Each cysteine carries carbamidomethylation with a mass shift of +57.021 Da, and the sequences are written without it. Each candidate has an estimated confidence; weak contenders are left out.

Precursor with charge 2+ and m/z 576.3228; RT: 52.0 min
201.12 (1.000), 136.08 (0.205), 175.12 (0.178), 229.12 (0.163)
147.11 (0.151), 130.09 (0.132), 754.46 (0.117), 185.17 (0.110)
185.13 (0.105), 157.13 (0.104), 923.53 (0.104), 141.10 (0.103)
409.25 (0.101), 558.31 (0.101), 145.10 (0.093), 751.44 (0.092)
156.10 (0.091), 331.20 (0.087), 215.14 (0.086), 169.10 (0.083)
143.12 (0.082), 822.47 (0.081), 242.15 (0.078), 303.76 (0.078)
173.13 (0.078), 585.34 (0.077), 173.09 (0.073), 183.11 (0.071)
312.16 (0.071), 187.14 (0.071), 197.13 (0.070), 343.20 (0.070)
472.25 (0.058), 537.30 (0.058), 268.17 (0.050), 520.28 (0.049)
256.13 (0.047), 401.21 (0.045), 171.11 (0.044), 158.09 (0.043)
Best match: DITATLQYVK [high]
PTMs: none | Formula: C52H86N12O17 | Theoretical neutral mass: 1150.6234 Da | Mass error: +6.6 ppm | Explained intensity: 61% | Bond coverage: 6 of 9 | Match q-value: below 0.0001 | Protein match: von Willebrand factor (VWF, A0A9L0R734) | Precursor neutral mass: 1150.631 Da
Assignments:
ion	m/z
y1-17	130.09
imm(Y)	136.08
internal TA-28	145.10
y1	147.11
internal TA	173.09
internal IT-28	187.14
internal IT-18	197.13
a2	201.12
internal IT	215.14
b2	229.12
internal LQ	242.15
b3-18	312.16
internal TLQ	343.20
y3	409.25
y4-17	520.28
y4	537.30
y6	751.44
y7	822.47
y8	923.53

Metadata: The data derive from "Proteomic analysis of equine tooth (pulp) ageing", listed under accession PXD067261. This sample is of Equus caballus origin. Protease: trypsin. MS instrument: Q Exactive HF.